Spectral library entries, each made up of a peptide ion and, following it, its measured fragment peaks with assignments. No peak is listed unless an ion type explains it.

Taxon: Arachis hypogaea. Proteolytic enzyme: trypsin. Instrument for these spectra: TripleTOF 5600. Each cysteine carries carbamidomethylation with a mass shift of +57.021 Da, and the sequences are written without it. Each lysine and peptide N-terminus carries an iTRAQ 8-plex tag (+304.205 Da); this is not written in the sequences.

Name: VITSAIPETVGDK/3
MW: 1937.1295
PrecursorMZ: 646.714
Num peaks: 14
305.209 24 cleaved tag
310.138 32 int PET-H2O
328.148 22 int PET
404.278 100 b(1)
451.319 58 y(1)
517.362 40 b(2)
623.359 66 y(3)
687.430 30 b(4)-H2O
705.434 22 b(4)
758.482 18 b(5)-H2O
776.471 54 b(5)
823.484 16 y(5)
889.553 29 b(6)
1049.572 33 y(7)
Assignment confidence: very high

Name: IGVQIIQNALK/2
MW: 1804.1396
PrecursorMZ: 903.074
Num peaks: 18
305.210 44 cleaved tag
390.298 25 a(1)
418.291 100 b(1)
451.311 78 y(1)
475.327 20 b(2)
546.394 15 a(3)
564.395 23 y(2)
574.384 53 b(3)
702.442 59 b(4)
749.486 19 y(4)
815.527 55 b(5)
877.526 15 y(5)
928.603 34 b(6)
990.622 33 y(6)
1103.709 16 y(7)
1231.787 15 y(8)
1241.765 17 b(9)
1387.859 20 y(10)
Assignment confidence: very high

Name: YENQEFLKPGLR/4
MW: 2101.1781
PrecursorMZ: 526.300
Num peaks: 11
136.074 80 imm. Y
175.117 52 y(1)
305.208 60 cleaved tag
425.257 21 y(4)-NH3
442.278 100 y(4)
468.276 85 b(1)
494.330 23 y(6)^2
597.320 46 b(2)
874.574 27 y(5)
1134.711 35 y(7)
1263.764 24 y(8)
Assignment confidence: very high

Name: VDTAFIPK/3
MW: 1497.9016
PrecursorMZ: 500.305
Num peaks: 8
404.276 30 b(1)
451.315 100 y(1)
519.317 30 b(2)
548.376 46 y(2)
620.359 40 b(3)
663.402 14 a(4)
691.386 47 b(4)
838.468 19 b(5)
Assignment confidence: very high

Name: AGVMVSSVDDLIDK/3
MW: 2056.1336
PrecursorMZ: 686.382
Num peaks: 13
305.212 25 cleaved tag
376.246 27 b(1)
433.270 40 b(2)
451.319 53 y(1)
504.347 25 a(3)
532.337 72 b(3)
566.340 54 y(2)
663.373 100 b(4)
679.419 28 y(3)
762.434 23 b(5)
831.478 12 b(6)-H2O
918.517 18 b(7)-H2O
1265.643 19 b(10)
Assignment confidence: very high